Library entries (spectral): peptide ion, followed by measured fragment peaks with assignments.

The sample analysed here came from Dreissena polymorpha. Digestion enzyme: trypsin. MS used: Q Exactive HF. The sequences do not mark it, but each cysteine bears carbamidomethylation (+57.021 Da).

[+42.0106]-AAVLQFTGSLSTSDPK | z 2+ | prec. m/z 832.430
120.081 132 imm. F
129.102 69 y1-H2O
131.118 17
136.076 62
143.118 31 internal AV-CO
147.113 46 y1
159.091 16
171.113 15 internal AV
175.119 36
185.092 320 b2
185.165 37
225.123 30
226.154 54 y2-H2O
231.113 12 internal FT-H2O
242.150 109 internal LQ
244.166 495 y2
248.138 12
249.123 46 internal FT
256.166 384 a3
277.118 48
284.160 999 b3
341.218 36 internal VLQ
355.070 12
359.190 49 y3
377.184 15 internal QFT
389.218 17 internal LQF
391.146 14 internal STSD
397.245 306 b4
428.212 12 y4-H2O
446.225 61 y4
486.200 38
504.216 13
506.257 12
525.305 35 b5
547.274 67 y5
599.283 18
616.303 16
617.294 12
634.307 121 y6
648.280 25
672.371 73 b6
704.325 12
731.318 29
747.390 49 y7
749.325 54
834.416 45 y8
860.395 15
878.385 30
891.440 199 y9
896.400 63
914.495 14
974.472 12 y10-H2O
988.450 12
992.491 177 y10
1006.449 32
1024.455 46
1121.551 28 y11-H2O
1137.545 18
1139.555 188 y11
1175.632 72
1249.614 12 y12-H2O
1250.599 67 y12-NH3
1267.609 83 y12
1380.710 60 y13
Estimated confidence: almost certain

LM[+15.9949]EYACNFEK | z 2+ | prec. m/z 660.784
101.071 28
102.055 38 imm. E
110.072 111
120.081 134 imm. F
129.102 218 y1-H2O
130.086 97 y1-NH3
133.043 55 imm. C(cam)
136.076 124 imm. Y
138.055 13
147.113 146 y1
169.133 149
171.149 17
175.119 43
180.102 999
185.091 13
185.164 14
197.128 245 b2-CH4SO
201.124 15
213.087 18
232.075 36 internal AC
234.122 15
235.144 13
240.134 28
244.100 81
249.090 50 internal M[+15.9949]E-CO
258.145 79 y2-H2O
259.074 44 internal M[+15.9949]E-H2O
261.127 240 b2
262.121 29
265.117 13 internal EY-CO
275.079 68 internal CN
276.155 59 y2
277.084 97 internal M[+15.9949]E
277.117 20 internal FE
293.114 13 internal EY
326.172 72 b3-CH4SO
346.120 37 internal ACN
390.169 109 b3
391.162 38 internal NFE
395.138 14 internal YAC
422.149 57 internal CNF
423.223 88 y3
440.149 48 internal M[+15.9949]EY
449.234 24
493.185 37 internal ACNF
506.173 17
520.238 30 y4-NH3
537.267 112 y4
551.197 24
554.231 17
572.241 32
628.786 32 p-CH4SO++
656.251 26
680.272 17 y5-NH3
697.297 161 y5
767.275 28
768.337 231 y6
785.293 14
834.341 17 b7-CH4SO
931.398 207 y7
1042.429 70 y8-H2O
1060.441 266 y8
1143.467 49
1144.485 15
Estimated confidence: almost certain

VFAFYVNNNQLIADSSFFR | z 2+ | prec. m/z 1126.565
175.119 231 y1
191.118 72 internal FA-CO
204.085 145
219.113 137 internal FA
219.150 330 a2
235.145 84 internal YV-CO
247.144 637 b2
263.138 73 internal YV
283.143 147 internal FY-CO
311.138 181 internal FY
318.181 779 b3
321.160 33
322.187 103 y2
337.153 61
337.193 40
365.184 92
366.182 258 internal FAF
382.176 287 internal AFY
410.204 142 internal FYV
420.227 61
436.222 130
437.260 151
453.251 40
465.251 115 b4
469.259 90 y3
481.245 236 internal AFYV
501.249 107
529.245 155 internal FAFY
556.290 136 y4
580.311 35
583.293 99
584.288 91
600.319 156 a5
628.312 159 b5
643.320 999 y5
758.346 376 y6
829.383 952 y7
942.468 616 y8
952.446 37
965.613 147
1055.552 407 y9
1166.582 67 y10-NH3
1183.596 185
1184.616 117
1258.711 66
1280.622 76 y11-NH3
1297.649 252 y11
1394.673 91 y12-NH3
1411.692 273 y12
1413.680 63
1426.795 64
1427.775 54
1508.722 277 y13-NH3
1525.743 941 y13
1536.726 62
1607.760 169
1624.809 557 y14
1631.893 73
1635.784 39
1770.848 33 y15-NH3
1771.865 39 y15-NH3 iso1
1787.872 272 y15
1789.818 142
1935.925 82
Estimated confidence: almost certain